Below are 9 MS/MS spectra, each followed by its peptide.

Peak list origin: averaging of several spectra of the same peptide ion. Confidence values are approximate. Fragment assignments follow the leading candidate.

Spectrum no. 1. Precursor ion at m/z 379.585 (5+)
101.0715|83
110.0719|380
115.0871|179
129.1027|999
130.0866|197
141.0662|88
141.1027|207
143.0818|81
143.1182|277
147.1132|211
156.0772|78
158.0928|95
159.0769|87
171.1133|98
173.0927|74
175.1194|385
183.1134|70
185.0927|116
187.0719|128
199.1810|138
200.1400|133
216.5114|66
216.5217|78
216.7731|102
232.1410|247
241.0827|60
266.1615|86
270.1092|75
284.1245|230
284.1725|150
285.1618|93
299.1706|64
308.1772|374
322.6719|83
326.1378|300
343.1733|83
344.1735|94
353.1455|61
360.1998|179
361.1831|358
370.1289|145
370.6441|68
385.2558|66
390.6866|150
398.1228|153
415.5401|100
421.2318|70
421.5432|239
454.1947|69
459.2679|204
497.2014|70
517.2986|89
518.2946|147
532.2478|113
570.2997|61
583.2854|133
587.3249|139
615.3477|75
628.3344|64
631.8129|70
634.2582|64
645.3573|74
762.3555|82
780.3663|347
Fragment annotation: 147.1132: y1 +K, 284.1725: y2 +H, 421.2318: y3 +H, 780.3663: y6 +PMM, 390.6866: y6^2+, 583.2854: y10^2+, 631.8129: y11^2+ +P, 421.5432: y11^3+, 187.0719: b2 +AD, 129.1027: y1-H2O, 130.0866: y1-NH3, 266.1615: y2-H2O, 270.1092: b3-H2O, 159.0769: a2, 284.1245: int(PAD), 497.2014: int(PMMH), 634.2582: int(PMMHH), 110.0719: imm H
Top hit: ADTTTAAPADAKPMMHHK 90%

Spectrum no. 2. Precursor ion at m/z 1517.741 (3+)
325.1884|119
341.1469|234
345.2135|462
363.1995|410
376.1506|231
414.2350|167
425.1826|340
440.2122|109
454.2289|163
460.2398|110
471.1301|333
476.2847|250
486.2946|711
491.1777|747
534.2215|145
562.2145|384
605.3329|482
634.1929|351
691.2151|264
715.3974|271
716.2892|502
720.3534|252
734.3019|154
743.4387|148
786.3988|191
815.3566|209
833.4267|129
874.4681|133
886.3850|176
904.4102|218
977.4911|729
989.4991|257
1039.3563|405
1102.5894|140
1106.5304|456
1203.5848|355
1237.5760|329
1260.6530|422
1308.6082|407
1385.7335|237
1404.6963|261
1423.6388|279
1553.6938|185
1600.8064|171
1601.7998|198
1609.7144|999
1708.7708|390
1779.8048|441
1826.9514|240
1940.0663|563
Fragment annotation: 363.1995: y3 +TSR, 476.2847: y4 +I, 605.3329: y5 +E, 720.3534: y6 +D, 833.4267: y7 +L, 977.4911: y9 +GS, 1106.5304: y10 +E, 1237.5760: y11 +M, 1308.6082: y12 +A, 1423.6388: y13 +D, 1609.7144: y15 +GE, 1708.7708: y16 +V, 1779.8048: y17 +A, 414.2350: b4, 1260.6530: b11, 1600.8064: b14 +PQD, 1826.9514: b16 +IL, 1940.0663: b17 +L, 341.1469: int(PQD), 376.1506: int(PDY), 454.2289: int(PQDI), 491.1777: int(PDYD), 562.2145: int(PDYDA), 1601.7998: b14 isotope
Top hit: ALTQLDGYELRPQDILLPDYDAATVAVGEDAMEGSLDEITSR 90%

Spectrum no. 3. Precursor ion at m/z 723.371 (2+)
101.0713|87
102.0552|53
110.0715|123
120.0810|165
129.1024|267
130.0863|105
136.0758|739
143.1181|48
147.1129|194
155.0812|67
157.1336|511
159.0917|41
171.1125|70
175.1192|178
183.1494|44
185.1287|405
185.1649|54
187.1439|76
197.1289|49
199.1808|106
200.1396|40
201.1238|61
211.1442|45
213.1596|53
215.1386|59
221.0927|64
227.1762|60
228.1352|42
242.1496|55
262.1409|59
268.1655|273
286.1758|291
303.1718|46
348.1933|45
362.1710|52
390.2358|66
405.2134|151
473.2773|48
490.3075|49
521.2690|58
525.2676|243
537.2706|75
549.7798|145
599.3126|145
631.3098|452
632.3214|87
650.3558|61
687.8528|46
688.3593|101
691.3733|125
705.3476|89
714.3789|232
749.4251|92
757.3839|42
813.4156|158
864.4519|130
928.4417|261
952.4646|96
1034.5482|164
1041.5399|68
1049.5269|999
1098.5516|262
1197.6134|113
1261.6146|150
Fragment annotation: 147.1129: y1 +K, 262.1409: y2 +D, 390.2358: y3 +K, 537.2706: y4 +M[Oxidation], 650.3558: y5 +L, 813.4156: y6 +Y, 928.4417: y7 +D, 521.2690: y8^2+ +I, 1098.5516: y9 +G, 549.7798: y9^2+, 1261.6146: y10 +Y, 631.3098: y10^2+, 687.8528: y11^2+ +L, 185.1287: b2 +AL, 348.1933: b3 +Y, 405.2134: b4 +G, 129.1024: y1-H2O, 130.0863: y1-NH3, 473.2773: y4-CH4SO, 749.4251: y6-CH4SO, 864.4519: y7-CH4SO, 1034.5482: y9-CH4SO, 1197.6134: y10-CH4SO, 599.3126: y10-CH4SO^2+, 157.1336: a2, 691.3733: parent-CH4SO^2+, 143.1181: int(GI-CO), 171.1125: int(GI), 221.0927: int(YG), 136.0758: imm Y
Top hit: ALYGIDYLM[Oxidation]KDK 99%

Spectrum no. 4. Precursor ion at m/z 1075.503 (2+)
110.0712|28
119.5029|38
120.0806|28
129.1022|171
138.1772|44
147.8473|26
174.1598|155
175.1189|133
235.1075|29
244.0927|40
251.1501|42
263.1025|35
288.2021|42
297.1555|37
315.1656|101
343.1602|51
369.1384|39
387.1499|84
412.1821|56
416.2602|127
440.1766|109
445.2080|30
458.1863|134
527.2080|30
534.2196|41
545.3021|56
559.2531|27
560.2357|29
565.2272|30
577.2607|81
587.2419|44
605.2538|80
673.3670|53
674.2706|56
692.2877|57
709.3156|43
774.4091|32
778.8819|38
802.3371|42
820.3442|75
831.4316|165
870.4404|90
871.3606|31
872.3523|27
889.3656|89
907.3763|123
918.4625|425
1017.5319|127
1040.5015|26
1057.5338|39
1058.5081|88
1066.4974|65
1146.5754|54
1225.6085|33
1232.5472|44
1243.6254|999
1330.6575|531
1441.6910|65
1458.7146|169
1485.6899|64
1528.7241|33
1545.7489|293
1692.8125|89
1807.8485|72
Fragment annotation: 175.1189: y1 +R, 288.2021: y2 +I, 416.2602: y4 +GA, 545.3021: y5 +E, 673.3670: y6 +Q, 774.4091: y7 +T, 831.4316: y8 +G, 918.4625: y9 +S, 1017.5319: y10 +V, 1146.5754: y11 +E, 1243.6254: y12 +P, 1330.6575: y13 +S, 1458.7146: y14 +Q, 1545.7489: y15 +S, 1692.8125: y16 +F, 1807.8485: y17 +D, 244.0927: b3 +AN[Deamidated]G, 343.1602: b4 +V, 458.1863: b5 +D, 605.2538: b6 +F, 692.2877: b7 +S, 820.3442: b8 +Q, 907.3763: b9 +S, 1232.5472: b12 +PEV, 1225.6085: y12-H2O, 1441.6910: y14-NH3, 1528.7241: y15-NH3, 440.1766: b5-H2O, 587.2419: b6-H2O, 674.2706: b7-H2O, 802.3371: b8-H2O, 889.3656: b9-H2O, 315.1656: a4, 577.2607: a6, 1066.4974: parent-H2O^2+, 235.1075: int(FS), 263.1025: int(DF), 387.1499: int(N[Deamidated]GVD), 120.0806: imm F
Top hit: AN[Deamidated]GVDFSQSPEVSGTQEGAIR 99%

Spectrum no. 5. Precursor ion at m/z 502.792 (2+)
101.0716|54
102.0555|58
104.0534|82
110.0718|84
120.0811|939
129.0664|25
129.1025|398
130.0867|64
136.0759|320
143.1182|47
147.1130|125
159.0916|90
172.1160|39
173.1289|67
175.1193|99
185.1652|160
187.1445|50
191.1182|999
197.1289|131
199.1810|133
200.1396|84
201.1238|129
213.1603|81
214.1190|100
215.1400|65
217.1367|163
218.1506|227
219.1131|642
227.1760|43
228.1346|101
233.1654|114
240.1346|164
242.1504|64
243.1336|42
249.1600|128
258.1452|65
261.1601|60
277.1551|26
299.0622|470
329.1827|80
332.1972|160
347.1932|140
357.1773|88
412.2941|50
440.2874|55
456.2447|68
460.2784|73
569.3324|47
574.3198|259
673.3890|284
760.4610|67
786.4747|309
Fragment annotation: 218.1506: y2 +KA, 347.1932: y3 +E, 460.2784: y4 +I, 574.3198: y5 +N, 673.3890: y6 +V, 786.4747: y7 +L, 219.1131: b2 +AF, 332.1972: b3 +L, 200.1396: y2-H2O, 201.1238: y2-NH3, 329.1827: y3-H2O, 191.1182: a2, 185.1652: int(LV-CO), 213.1603: int(LV), 214.1190: int(VN), 215.1400: int(IE-CO), 228.1346: int(NI), 233.1654: int(FL-CO), 240.1346: int(EK-H2O), 243.1336: int(IE), 258.1452: int(EK), 261.1601: int(FL), 357.1773: int(NIE), 440.2874: int(LVNI), 456.2447: int(VNIE), 102.0555: imm E, 120.0811: imm F
Top hit: AFLVNIEKA 99%

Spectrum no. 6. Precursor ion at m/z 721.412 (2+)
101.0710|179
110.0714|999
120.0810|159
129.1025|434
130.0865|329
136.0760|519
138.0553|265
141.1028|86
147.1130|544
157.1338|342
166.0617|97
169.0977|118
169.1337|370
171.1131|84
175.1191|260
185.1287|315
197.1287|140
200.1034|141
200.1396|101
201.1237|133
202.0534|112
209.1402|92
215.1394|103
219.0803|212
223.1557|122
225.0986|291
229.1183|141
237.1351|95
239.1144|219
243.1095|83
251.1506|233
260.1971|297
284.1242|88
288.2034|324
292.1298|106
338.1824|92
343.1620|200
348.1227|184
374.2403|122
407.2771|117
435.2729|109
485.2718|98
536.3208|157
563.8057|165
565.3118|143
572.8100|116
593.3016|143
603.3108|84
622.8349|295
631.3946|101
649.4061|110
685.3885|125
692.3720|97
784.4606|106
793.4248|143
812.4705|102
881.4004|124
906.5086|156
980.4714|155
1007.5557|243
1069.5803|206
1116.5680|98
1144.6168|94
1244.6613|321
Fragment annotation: 147.1130: y1 +K, 260.1971: y2 +L, 374.2403: y3 +N, 793.4248: y6 +YQQ, 906.5086: y7 +L, 1007.5557: y8 +T, 1144.6168: y9 +H, 572.8100: y9^2+, 185.1287: b2 +AL, 435.2729: b4 +LH, 536.3208: b5 +T, 649.4061: b6 +L, 812.4705: b7 +Y, 129.1025: y1-H2O, 130.0865: y1-NH3, 485.2718: y4-NH3, 563.8057: y9-H2O^2+, 631.3946: b6-H2O, 157.1338: a2, 407.2771: a4, 197.1287: int(TL-H2O), 215.1394: int(TL), 223.1557: int(LH-CO), 239.1144: int(HT), 243.1095: int(QN), 251.1506: int(LH), 292.1298: int(YQ), 101.0710: imm Q, 110.0714: imm H, 136.0760: imm Y
Top hit: ALLHTLYQQNLK 99%

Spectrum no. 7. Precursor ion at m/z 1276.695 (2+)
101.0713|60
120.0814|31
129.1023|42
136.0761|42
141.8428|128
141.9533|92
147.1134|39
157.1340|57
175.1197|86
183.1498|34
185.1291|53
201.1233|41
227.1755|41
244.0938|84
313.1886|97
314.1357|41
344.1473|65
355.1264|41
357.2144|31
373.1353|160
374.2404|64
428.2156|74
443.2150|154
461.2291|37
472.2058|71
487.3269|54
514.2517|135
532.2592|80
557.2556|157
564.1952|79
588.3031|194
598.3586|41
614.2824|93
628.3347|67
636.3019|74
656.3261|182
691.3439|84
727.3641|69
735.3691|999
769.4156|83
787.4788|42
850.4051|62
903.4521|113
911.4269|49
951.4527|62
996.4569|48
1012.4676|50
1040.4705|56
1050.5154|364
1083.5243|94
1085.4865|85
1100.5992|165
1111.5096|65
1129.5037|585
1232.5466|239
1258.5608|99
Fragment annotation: 147.1134: y1 +K, 374.2404: y3 +NL, 487.3269: y4 +L, 787.4788: y7 +TAQ, 1100.5992: y10 +PSE, 185.1291: b2 +AI, 313.1886: b3 +Q, 428.2156: b4 +D, 557.2556: b5 +E, 656.3261: b6 +V, 769.4156: b7 +I, 129.1023: y1-H2O, 357.2144: y3-NH3, 598.3586: y5-NH3, 157.1340: a2, 628.3347: a6, 101.0713: imm Q
Top hit: AIQDEVILVAADLTPSETAQLNLK 90%

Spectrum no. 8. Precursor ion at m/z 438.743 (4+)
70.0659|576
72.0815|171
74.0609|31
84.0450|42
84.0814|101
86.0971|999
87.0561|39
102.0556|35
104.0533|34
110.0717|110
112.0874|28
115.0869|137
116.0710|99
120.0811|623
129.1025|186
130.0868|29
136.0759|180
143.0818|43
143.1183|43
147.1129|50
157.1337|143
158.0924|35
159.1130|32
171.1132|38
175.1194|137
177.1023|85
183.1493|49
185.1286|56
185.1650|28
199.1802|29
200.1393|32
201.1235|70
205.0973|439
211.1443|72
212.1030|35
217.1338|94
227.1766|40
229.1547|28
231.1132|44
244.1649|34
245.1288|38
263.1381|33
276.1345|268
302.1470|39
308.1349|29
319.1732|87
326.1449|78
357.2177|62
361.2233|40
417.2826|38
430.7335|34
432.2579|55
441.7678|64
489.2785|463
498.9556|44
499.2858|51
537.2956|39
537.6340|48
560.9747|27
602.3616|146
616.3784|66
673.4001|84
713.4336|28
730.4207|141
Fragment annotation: 175.1194: y1 +R, 441.7678: y8^2+, 499.2858: y9^2+ +D, 498.9556: y13^3+, 537.2956: y14^3+ +D, 560.9747: y15^3+ +A, 143.0818: b2 +AA, 158.0924: y1-NH3, 115.0869: a2, 70.0659: imm P, 72.0815: imm V, 86.0971: imm L/I, 87.0561: imm N, 112.0874: imm R-NH3, 537.6340: y14^3+ isotope
Top hit: AADILRDDLANRGPVR 90%

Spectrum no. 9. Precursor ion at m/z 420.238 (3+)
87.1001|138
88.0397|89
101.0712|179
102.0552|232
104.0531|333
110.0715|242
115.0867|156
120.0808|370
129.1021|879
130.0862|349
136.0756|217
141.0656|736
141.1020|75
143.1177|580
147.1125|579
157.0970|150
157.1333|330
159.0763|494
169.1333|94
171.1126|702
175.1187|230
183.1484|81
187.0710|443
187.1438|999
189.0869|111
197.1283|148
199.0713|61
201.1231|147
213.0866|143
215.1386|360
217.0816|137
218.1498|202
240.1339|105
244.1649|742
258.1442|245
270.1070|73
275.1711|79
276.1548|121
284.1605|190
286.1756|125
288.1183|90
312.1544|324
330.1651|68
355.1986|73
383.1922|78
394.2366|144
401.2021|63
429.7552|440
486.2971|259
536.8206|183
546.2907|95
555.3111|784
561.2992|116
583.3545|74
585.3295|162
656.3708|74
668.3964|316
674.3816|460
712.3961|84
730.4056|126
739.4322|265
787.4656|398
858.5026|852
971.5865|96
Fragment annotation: 147.1125: y1 +K, 276.1548: y2 +E, 561.2992: y4 +RE, 674.3816: y5 +L, 787.4656: y6 +I, 394.2366: y6^2+, 858.5026: y7 +A, 429.7552: y7^2+, 971.5865: y8 +L, 486.2971: y8^2+, 536.8206: y9^2+ +T, 187.0710: b2 +AD, 288.1183: b3 +T, 401.2021: b4 +L, 129.1021: y1-H2O, 130.0862: y1-NH3, 258.1442: y2-H2O, 656.3708: y5-H2O, 270.1070: b3-H2O, 383.1922: b4-H2O, 159.0763: a2, 286.1756: int(TLA), 312.1544: int(DTL-H2O), 330.1651: int(DTL), 88.0397: imm D, 102.0552: imm E
Top hit: ADTLAILREEK 99%

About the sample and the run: Sample organism: Escherichia coli. The fragmentation method was HCD.